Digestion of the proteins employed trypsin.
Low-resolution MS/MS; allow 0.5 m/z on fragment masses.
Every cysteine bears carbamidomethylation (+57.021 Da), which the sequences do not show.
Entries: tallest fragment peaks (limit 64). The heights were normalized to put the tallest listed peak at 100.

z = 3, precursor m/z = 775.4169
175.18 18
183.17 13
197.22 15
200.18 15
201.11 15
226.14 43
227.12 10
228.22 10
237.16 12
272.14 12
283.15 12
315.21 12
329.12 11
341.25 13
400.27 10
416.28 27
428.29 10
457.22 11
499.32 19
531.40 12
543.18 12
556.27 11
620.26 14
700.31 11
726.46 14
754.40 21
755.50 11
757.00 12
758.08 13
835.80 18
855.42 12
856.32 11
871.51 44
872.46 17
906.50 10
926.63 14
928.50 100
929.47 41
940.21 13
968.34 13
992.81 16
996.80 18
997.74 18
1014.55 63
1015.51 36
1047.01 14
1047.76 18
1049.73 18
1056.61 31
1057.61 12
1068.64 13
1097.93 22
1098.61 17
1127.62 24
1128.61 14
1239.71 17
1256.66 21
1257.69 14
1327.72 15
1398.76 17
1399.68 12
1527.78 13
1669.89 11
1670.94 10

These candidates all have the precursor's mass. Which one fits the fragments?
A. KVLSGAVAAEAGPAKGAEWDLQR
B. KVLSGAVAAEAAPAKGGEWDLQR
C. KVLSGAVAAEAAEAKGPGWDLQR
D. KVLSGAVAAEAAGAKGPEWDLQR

C. Ion matches (b and y): 19 for A, 21 for B, 25 for C and 22 for D.

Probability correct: 0.99
Interpreted peaks: y1 = 175.18 | a2 = 200.18 | b2 = 228.22 | b3 = 341.25 | y3 = 416.28 | b4 = 428.29 | b11^2+ = 499.32 | y4 = 531.40 | b6 = 556.27 | b8 = 726.46 | y16^2+ = 835.80 | y7 = 871.51 | y7 iso1 = 872.46 | b10 = 926.63 | y8 = 928.50 | y8 iso1 = 929.47 | y19-H2O^2+ = 940.21 | y20^2+ = 992.81 | y9 = 1056.61 | y9 iso1 = 1057.61 | b12 = 1068.64 | y22^2+ = 1098.61 | y10 = 1127.62 | y10 iso1 = 1128.61 | y11 = 1256.66 | y11 iso1 = 1257.69 | y12 = 1327.72 | y13 = 1398.76 | y13 iso1 = 1399.68 | y14 = 1527.78 | y16 = 1669.89 | y16 iso1 = 1670.94